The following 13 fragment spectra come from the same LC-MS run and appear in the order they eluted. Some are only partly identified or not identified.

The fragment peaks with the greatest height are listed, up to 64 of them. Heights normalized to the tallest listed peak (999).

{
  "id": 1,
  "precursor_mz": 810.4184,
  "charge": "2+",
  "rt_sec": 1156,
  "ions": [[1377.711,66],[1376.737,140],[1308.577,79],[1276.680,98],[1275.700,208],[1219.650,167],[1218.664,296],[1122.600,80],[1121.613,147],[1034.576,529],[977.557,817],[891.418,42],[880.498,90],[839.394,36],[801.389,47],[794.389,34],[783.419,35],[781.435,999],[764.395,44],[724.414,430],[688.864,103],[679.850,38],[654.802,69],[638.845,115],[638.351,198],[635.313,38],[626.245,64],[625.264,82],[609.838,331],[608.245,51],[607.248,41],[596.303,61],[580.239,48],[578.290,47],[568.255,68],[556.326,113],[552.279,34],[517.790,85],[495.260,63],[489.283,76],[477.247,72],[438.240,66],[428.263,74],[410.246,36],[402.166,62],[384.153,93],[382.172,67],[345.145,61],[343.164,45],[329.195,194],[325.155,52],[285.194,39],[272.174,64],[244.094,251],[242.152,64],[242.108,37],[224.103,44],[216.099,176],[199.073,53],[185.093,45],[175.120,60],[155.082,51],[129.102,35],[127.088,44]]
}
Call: [+57.0215]-GETGPSGPVGPAGAVGPR, uncertain or GE[+57.0215]TGPSGPVGPAGAVGPR, outside chance
Same sequence; the site is what is uncertain.
Ion assignments under the best match: 127.088 -> GP-CO internal; 155.082 -> GP internal; 175.120 -> y1; 185.093 -> PS internal; 216.099 -> a2; 244.094 -> b2; 272.174 -> y2; 329.195 -> y3; 343.164 -> TGPS internal; 345.145 -> b3; 384.153 -> b4-H2O; 402.166 -> b4; 428.263 -> y4; 438.240 -> PSGPV internal; 489.283 -> y11++; 495.260 -> PSGPVG internal; 517.790 -> y12++; 556.326 -> y6; 609.838 -> y14++; 625.264 -> b7-H2O; 638.351 -> y15++; 724.414 -> y8; 781.435 -> y9; 839.394 -> b9; 880.498 -> y10; 977.557 -> y11; 1034.576 -> y12; 1121.613 -> y13; 1218.664 -> y14; 1376.737 -> y16

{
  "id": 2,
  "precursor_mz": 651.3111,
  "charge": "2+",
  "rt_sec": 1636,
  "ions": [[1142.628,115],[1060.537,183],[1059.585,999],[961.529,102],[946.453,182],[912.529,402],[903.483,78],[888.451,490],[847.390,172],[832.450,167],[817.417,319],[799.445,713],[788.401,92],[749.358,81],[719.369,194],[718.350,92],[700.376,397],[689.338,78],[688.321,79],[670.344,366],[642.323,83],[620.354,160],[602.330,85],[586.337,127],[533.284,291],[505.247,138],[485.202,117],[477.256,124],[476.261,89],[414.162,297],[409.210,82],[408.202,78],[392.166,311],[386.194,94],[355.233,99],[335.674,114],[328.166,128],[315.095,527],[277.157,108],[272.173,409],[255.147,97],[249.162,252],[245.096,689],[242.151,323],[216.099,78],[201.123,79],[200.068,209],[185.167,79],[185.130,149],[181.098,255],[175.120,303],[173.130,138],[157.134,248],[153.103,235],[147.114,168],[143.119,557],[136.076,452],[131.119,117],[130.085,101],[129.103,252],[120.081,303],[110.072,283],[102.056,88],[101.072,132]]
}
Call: [+27.9949]-GNDVAFHFNPR, probable
Ion assignments: 110.072 -> imm(H); 120.081 -> imm(F); 175.120 -> y1; 200.068 -> b2; 255.147 -> y2-NH3; 272.173 -> y2; 315.095 -> b3; 335.674 -> y5++; 409.210 -> y6++; 414.162 -> b4; 485.202 -> b5; 533.284 -> y4; 670.344 -> y5; 817.417 -> y6; 888.451 -> y7

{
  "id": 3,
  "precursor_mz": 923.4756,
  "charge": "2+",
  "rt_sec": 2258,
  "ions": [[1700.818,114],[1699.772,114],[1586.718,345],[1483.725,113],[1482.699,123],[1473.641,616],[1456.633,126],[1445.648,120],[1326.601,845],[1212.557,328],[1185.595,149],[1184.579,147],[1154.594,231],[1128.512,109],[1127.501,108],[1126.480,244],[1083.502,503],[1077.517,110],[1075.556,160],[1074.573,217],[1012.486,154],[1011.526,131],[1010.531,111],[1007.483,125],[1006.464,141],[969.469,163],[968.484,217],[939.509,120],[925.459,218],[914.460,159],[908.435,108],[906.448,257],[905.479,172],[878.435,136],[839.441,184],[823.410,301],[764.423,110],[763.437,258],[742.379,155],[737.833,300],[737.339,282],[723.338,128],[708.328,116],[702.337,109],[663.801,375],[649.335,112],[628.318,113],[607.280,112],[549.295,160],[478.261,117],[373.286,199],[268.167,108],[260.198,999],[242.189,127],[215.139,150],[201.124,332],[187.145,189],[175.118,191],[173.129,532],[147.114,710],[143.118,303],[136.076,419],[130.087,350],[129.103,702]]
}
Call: SIYGEK[+14.0157]FEDENFILK, favoured or SIYGE[+14.0157]KFEDENFILK, outside chance
Same sequence; the site is what is uncertain.
Ion assignments under the best match: 129.103 -> y1-H2O; 130.087 -> y1-NH3; 136.076 -> imm(Y); 147.114 -> y1; 173.129 -> a2; 201.124 -> b2; 242.189 -> y2-H2O; 260.198 -> y2; 373.286 -> y3; 663.801 -> b11++; 737.339 -> b12++; 763.437 -> y6; 823.410 -> y13++; 839.441 -> b7; 914.460 -> p-H2O++; 968.484 -> b8; 1083.502 -> b9; 1154.594 -> y9; 1212.557 -> b10; 1326.601 -> b11; 1456.633 -> b12-NH3; 1473.641 -> b12; 1586.718 -> b13

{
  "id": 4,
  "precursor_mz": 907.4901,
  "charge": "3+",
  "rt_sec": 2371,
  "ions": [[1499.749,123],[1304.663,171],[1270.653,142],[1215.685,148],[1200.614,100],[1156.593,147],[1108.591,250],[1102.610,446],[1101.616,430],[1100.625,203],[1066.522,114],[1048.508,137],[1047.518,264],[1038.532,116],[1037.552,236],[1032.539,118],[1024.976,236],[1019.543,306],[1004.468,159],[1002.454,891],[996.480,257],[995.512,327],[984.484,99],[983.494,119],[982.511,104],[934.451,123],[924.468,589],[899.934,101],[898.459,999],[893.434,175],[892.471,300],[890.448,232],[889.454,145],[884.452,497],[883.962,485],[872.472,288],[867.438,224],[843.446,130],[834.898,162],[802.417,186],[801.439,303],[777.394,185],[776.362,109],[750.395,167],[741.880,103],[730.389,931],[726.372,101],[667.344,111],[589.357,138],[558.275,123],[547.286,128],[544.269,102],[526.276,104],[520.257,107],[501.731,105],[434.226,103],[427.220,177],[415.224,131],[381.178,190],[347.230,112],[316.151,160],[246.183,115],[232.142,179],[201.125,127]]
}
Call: no confident match

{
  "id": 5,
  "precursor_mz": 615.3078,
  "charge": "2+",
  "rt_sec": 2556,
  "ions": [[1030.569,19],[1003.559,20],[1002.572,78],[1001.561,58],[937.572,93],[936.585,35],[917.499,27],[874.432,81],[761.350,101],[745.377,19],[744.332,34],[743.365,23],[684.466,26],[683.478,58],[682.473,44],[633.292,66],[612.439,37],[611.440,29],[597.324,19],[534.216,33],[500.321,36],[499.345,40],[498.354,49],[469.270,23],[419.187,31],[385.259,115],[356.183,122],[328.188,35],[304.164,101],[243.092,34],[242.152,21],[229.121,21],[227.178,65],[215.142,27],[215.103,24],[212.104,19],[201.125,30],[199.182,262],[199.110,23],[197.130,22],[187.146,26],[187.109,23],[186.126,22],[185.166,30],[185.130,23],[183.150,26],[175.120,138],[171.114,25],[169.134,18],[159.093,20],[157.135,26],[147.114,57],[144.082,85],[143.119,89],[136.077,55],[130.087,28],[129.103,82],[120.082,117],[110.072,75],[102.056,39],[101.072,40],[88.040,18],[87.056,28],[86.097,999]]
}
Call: [+27.9949]-DVLLQVDDER, favoured
Ion assignments: 86.097 -> imm(L/I); 88.040 -> imm(D); 101.072 -> imm(Q); 102.056 -> imm(E); 175.120 -> y1; 199.182 -> LL-CO internal; 215.103 -> a2; 227.178 -> LL internal; 242.152 -> LQ internal; 304.164 -> y2; 328.188 -> a3; 356.183 -> b3; 419.187 -> y3; 469.270 -> b4; 534.216 -> y4; 597.324 -> b5; 633.292 -> y5; 744.332 -> y6-NH3; 761.350 -> y6; 874.432 -> y7

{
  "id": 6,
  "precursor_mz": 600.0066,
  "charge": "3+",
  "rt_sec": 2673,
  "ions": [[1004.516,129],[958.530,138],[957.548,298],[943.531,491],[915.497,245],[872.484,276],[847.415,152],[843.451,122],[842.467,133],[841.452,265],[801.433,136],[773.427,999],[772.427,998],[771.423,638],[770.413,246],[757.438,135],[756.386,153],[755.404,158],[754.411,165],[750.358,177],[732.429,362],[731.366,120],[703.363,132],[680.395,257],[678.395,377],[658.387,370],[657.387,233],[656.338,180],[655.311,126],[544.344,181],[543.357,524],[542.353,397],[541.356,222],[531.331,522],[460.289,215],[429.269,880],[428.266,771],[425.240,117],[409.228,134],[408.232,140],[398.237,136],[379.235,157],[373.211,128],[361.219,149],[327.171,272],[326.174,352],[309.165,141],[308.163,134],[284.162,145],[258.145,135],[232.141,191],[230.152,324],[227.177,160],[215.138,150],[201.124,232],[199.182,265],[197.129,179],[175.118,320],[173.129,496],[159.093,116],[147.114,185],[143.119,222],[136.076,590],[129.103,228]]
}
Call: IITK[+14.0157]DFPQYFAVVSR, favoured or IITKD[+14.0157]FPQYFAVVSR, outside chance
Same sequence; the site is what is uncertain.
Ion assignments under the best match: 136.076 -> imm(Y); 175.118 -> y1; 199.182 -> a2; 227.177 -> b2; 361.219 -> y3; 460.289 -> y4; 531.331 -> y5; 678.395 -> y6; 732.429 -> b6; 841.452 -> y7; 957.548 -> b8

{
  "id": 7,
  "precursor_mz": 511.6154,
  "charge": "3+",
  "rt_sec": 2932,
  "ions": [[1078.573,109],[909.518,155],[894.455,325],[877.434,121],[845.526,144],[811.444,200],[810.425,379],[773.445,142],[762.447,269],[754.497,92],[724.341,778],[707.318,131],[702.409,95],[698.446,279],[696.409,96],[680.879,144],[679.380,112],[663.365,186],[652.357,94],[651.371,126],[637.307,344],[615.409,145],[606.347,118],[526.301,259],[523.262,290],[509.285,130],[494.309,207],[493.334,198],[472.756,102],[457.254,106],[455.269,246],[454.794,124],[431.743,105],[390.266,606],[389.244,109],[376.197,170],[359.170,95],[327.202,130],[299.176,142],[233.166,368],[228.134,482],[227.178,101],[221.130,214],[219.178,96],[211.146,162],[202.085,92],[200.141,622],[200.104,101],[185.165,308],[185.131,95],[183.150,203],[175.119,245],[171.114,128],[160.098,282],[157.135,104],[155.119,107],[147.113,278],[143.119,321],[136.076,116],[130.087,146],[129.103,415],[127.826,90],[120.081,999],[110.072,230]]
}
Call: [+57.0215]-GLVQALGLSNFNSR, favoured
Ion assignments: 120.081 -> imm(F); 175.119 -> y1; 200.141 -> a2; 228.134 -> b2; 327.202 -> b3; 359.170 -> y3-NH3; 376.197 -> y3; 455.269 -> b4; 509.285 -> b5-NH3; 523.262 -> y4; 526.301 -> b5; 637.307 -> y5; 679.380 -> b7-NH3; 696.409 -> b7; 707.318 -> y6-NH3; 724.341 -> y6; 877.434 -> y8-NH3; 894.455 -> y8; 1078.573 -> y10

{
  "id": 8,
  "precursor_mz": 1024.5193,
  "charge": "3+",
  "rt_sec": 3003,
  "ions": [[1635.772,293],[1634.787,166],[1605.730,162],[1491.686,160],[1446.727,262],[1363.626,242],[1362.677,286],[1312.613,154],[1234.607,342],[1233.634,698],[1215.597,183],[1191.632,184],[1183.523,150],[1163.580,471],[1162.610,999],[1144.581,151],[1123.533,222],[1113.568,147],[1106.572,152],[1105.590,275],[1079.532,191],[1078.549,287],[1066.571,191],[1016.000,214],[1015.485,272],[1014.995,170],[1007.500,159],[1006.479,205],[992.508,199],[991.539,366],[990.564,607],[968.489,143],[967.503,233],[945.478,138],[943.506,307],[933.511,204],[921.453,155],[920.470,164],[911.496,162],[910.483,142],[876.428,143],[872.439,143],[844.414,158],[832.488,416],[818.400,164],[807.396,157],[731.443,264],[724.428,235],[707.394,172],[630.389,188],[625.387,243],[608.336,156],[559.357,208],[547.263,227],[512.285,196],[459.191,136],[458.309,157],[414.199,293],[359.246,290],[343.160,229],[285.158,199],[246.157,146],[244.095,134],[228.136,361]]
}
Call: NIGAK[+27.9949]LVQDVANNTNEEAGDGTTTATVLAR, probable
Ion assignments: 228.136 -> b2; 244.095 -> QD internal; 246.157 -> y2; 285.158 -> b3; 343.160 -> VQD internal; 359.246 -> y3; 414.199 -> QDVA internal; 458.309 -> y4; 512.285 -> b5; 559.357 -> y5; 608.336 -> b6-NH3; 630.389 -> y6; 724.428 -> b7; 731.443 -> y7; 832.488 -> y8; 967.503 -> b9; 990.564 -> y10; 1066.571 -> b10; 1105.590 -> y11; 1144.581 -> y12-H2O; 1162.610 -> y12; 1215.597 -> y24-NH3++; 1233.634 -> y13; 1362.677 -> y14

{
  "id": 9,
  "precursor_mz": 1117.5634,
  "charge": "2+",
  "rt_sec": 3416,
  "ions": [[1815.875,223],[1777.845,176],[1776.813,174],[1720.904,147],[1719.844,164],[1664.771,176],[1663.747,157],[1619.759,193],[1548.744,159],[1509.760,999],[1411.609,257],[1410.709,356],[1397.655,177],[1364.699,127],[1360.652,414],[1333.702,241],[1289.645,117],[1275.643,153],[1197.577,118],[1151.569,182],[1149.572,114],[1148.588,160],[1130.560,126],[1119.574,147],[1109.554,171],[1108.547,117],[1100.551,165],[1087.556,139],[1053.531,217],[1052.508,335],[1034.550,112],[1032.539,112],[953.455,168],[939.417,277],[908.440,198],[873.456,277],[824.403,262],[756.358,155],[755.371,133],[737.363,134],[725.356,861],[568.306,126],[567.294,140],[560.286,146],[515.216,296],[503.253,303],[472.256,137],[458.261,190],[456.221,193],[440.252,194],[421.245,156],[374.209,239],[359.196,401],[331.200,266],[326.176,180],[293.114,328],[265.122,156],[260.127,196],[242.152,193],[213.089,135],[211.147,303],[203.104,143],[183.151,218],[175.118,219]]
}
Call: TTGVVLDSGDGVTHAVPIYEGF, probable
Ion assignments: 203.104 -> b2; 260.127 -> b3; 331.200 -> a4; 359.196 -> b4; 374.209 -> PIY internal; 440.252 -> b5-H2O; 458.261 -> b5; 503.253 -> PIYE internal; 515.216 -> y4; 725.356 -> y6; 755.371 -> b16++; 824.403 -> y7; 1108.547 -> p-H2O++; 1289.645 -> y12; 1410.709 -> b15; 1509.760 -> b16; 1548.744 -> y15; 1663.747 -> y16; 1776.813 -> y17

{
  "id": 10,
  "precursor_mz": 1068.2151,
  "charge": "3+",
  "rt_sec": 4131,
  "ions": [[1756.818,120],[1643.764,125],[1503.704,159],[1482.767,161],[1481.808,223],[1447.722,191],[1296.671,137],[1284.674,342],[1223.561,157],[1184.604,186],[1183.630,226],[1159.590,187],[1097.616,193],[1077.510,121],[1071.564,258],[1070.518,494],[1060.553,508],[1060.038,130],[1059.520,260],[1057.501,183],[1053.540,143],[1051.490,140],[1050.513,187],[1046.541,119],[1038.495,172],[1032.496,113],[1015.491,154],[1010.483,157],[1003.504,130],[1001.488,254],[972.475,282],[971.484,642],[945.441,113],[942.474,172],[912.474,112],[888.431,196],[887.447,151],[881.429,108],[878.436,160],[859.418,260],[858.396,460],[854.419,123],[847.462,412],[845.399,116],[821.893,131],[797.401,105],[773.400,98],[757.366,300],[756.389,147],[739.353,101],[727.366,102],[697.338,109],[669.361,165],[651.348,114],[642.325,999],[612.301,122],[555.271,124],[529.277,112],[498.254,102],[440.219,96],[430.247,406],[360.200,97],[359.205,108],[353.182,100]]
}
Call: NRPTSISWDGLDSGK[+27.9949]LYTLVLTDPDAPSR, uncertain
Ion assignments: 359.205 -> y3; 430.247 -> y4; 642.325 -> y6; 651.348 -> b6-H2O; 669.361 -> b6; 756.389 -> b7; 821.893 -> b15++; 858.396 -> y8; 878.436 -> b16++; 942.474 -> b8; 971.484 -> y9; 1001.488 -> b18-H2O++; 1010.483 -> b18++; 1053.540 -> y10-NH3; 1057.501 -> b9; 1183.630 -> y11; 1284.674 -> y12; 1447.722 -> y13

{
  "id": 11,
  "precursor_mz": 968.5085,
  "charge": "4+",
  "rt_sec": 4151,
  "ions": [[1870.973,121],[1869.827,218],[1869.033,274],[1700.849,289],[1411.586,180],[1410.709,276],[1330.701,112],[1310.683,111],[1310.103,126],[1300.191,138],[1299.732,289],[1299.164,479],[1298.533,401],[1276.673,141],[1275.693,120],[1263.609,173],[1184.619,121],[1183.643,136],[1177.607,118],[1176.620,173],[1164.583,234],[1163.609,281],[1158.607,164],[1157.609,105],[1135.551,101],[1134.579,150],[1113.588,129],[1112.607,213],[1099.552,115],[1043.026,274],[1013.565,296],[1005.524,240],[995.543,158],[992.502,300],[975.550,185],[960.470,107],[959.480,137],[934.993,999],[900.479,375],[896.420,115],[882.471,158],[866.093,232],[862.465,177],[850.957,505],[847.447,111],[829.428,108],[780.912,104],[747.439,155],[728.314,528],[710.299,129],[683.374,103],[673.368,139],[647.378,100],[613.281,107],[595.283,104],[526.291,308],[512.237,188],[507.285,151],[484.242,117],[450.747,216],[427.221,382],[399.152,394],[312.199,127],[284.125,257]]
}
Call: K[+27.9949]GSITSVQAIYVPADDLTDPAPATTFAHLDATTVLSR, outside chance or [+27.9949]-KGSITSVQAIYVPADDLTDPAPATTFAHLDATTVLSR, outside chance
Same sequence; the site is what is uncertain.
Ion assignments under the best match: 284.125 -> b3-NH3; 399.152 -> PADD internal; 427.221 -> LTDP internal; 450.747 -> b9++; 507.285 -> b10++; 512.237 -> PADDL internal; 613.281 -> PADDLT internal; 683.374 -> b7-H2O; 747.439 -> y7; 829.428 -> b8; 850.957 -> y16++; 862.465 -> y8; 866.093 -> y25+++; 882.471 -> b9-H2O; 900.479 -> b9; 934.993 -> y18++; 975.550 -> y9; 992.502 -> y19++; 995.543 -> b10-H2O; 1013.565 -> b10; 1043.026 -> y20++; 1099.552 -> b32+++; 1112.607 -> y10; 1134.579 -> b22++; 1158.607 -> b11-H2O; 1176.620 -> b11; 1183.643 -> y11; 1275.693 -> b12; 1330.701 -> y12; 1870.973 -> b18-NH3

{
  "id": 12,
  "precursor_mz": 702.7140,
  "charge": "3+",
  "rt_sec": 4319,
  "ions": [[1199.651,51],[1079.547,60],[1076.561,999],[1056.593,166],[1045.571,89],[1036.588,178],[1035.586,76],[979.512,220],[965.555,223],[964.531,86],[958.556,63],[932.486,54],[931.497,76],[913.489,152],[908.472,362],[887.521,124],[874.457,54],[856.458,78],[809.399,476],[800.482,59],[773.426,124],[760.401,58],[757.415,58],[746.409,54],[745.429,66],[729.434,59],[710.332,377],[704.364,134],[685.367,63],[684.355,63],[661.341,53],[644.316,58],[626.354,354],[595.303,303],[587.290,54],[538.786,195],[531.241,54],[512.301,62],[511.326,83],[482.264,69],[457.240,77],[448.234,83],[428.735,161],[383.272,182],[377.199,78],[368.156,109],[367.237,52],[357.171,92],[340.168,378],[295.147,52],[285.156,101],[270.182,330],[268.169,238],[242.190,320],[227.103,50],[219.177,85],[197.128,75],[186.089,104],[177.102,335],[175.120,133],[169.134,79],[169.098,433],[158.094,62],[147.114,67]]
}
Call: [+57.0215]-VILQDFTGVPAVVDFAAMR, favoured
Ion assignments: 158.094 -> y1-NH3; 169.098 -> PA internal; 169.134 -> VP-CO internal; 175.120 -> y1; 197.128 -> VP internal; 242.190 -> a2; 268.169 -> VPA internal; 270.182 -> b2; 367.237 -> VPAV internal; 377.199 -> y3; 383.272 -> b3; 448.234 -> y4; 482.264 -> PAVVD internal; 511.326 -> b4; 538.786 -> y10++; 595.303 -> y5; 626.354 -> b5; 710.332 -> y6; 745.429 -> a6; 773.426 -> b6; 809.399 -> y7; 856.458 -> b7-H2O; 874.457 -> b7; 908.472 -> y8; 913.489 -> b8-H2O; 931.497 -> b8; 979.512 -> y9; 1076.561 -> y10

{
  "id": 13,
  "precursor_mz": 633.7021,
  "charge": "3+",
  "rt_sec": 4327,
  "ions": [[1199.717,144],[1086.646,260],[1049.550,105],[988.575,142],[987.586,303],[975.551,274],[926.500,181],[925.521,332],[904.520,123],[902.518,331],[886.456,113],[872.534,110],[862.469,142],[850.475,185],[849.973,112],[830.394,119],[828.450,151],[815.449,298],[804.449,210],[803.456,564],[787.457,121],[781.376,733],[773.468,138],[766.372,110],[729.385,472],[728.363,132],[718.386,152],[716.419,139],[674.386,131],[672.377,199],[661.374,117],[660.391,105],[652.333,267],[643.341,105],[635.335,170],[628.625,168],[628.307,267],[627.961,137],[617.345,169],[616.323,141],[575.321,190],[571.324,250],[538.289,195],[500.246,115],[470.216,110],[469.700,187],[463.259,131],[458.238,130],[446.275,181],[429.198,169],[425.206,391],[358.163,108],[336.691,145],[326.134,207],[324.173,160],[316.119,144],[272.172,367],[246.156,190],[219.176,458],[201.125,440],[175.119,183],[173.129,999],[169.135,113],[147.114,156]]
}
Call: unknown

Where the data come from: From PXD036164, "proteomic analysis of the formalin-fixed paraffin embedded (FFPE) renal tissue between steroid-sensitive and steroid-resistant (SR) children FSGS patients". The material is from Homo sapiens. The sample: material: kidney biopsy, formalin-fixed paraffin-embedded; clinical group: focal segmental glomerulosclerosis (children). Proteins were subjected to digestion with trypsin. For these measurements the instrument was Q Exactive HF and fragmentation was done by HCD.